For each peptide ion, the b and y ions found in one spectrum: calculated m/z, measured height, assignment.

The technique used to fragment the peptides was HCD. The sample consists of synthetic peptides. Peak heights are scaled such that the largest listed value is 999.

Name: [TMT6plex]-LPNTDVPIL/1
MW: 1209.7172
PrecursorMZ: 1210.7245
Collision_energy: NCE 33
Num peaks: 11
342.239 70 y3
343.254 380 b1
440.307 20 b2
441.307 10 y4
554.350 50 b3
655.398 40 b4
770.425 999 b5
868.477 60 y8
869.493 420 b6
966.546 40 b7
1079.630 60 b8

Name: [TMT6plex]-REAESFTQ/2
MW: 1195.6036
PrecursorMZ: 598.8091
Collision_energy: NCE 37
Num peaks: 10
147.076 999 y1
248.124 729 y2
358.200 280 b4^2
386.271 150 b1
401.716 450 b5^2
475.251 420 b6^2
525.775 350 b7^2
715.394 230 b4
802.426 240 b5
949.494 320 b6

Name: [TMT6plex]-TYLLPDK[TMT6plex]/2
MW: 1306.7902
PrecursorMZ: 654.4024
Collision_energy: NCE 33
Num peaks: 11
331.218 400 b1
376.276 969 y1
491.303 40 y2
494.281 330 b2
588.355 999 y3
607.365 569 b3
701.440 210 y4
720.449 460 b4
814.524 80 y5
932.529 110 b6
977.587 70 y6